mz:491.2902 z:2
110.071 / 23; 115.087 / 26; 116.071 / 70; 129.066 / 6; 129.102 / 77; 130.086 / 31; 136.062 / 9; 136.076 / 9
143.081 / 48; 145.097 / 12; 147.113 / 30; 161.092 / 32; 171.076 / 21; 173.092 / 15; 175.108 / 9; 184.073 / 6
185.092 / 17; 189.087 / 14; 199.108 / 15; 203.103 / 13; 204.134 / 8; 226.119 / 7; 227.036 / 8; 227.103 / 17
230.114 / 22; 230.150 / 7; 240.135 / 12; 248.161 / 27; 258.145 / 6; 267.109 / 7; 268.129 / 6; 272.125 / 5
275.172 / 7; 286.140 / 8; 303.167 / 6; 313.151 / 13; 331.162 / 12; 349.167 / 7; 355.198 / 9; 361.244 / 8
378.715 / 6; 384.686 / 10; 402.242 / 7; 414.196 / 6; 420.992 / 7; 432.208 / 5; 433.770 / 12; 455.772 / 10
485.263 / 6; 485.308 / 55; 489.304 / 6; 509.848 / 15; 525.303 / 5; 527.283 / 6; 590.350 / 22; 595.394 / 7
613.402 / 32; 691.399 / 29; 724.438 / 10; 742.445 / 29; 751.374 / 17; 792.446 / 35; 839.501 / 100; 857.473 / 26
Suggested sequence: AAPEKPLAGK - high, 99%
PTMs: none; Elemental formula: C44H76N12O13; Monoisotopic mass: 980.5655 Da; Mass error: +0.4 ppm; Matched intensity: 43%; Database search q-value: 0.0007; Source protein: Histone H1.1 (H1-1, Q02539); Observed mass: 980.566 Da
Fragment matches:
a2: 115.087
y1-H2O: 129.102
y1-NH3: 130.086
b2: 143.081
y1: 147.113
y2: 204.134
b3: 240.135
y3-NH3: 258.145
y3: 275.172
int PEK: 355.198
y9(2+): 455.772
y5: 485.308
y6: 613.402
y7-H2O: 724.438
y7: 742.445
y8: 839.501

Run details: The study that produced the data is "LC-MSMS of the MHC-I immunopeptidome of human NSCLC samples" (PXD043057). Material from Homo sapiens was analysed. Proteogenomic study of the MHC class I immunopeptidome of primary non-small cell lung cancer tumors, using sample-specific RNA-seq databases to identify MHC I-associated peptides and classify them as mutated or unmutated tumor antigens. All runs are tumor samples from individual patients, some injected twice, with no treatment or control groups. Experimental condition: material: lung tumor tissue; clinical group: non-small cell lung carcinoma; extract: MHC class I immunoprecipitation (W6/32), eluted peptides. The workflow contained no protease digestion step. MS used: orbitrap.